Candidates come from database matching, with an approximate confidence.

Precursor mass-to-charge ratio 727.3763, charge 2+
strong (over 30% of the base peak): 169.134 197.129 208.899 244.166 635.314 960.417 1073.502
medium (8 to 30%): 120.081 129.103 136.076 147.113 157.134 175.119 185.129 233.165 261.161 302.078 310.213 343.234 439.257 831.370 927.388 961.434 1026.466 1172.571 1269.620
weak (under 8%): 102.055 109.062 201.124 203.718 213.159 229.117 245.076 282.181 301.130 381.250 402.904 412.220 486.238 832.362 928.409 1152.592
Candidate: LAPVLEDEEDVPK
Posterior probability: 0.99
Competing matches: n/a
PTMs: none
Formula: C64H104N14O24
Calculated mass: 1452.7348 Da
Bond coverage: 8 of 12
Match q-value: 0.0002
Measured neutral mass: 1452.738 Da
Fragment ions:
  147.11 y1 +K
  244.17 y2 +P
  343.23 y3 +V
  831.37 y7
  960.42 y8 +E
  1073.50 y9 +L
  1172.57 y10 +V
  1269.62 y11 +P
  635.31 y11 2+
  185.13 b2 +LA
  282.18 b3 +P
  381.25 b4 +V
  129.10 y1-H2O
  157.13 a2
  169.13 int(PV-CO)
  197.13 int(PV)
  213.16 int(VL)
  245.08 int(ED)
  310.21 int(PVL)
  439.26 int(PVLE)
  102.06 immonium E

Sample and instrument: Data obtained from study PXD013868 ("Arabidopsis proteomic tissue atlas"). This one is from Arabidopsis thaliana. Conditions of this sample: strain: Columbia-0; genotype: wild type. Digestion was done with trypsin. Instrument and fragmentation method: Q Exactive HF, HCD.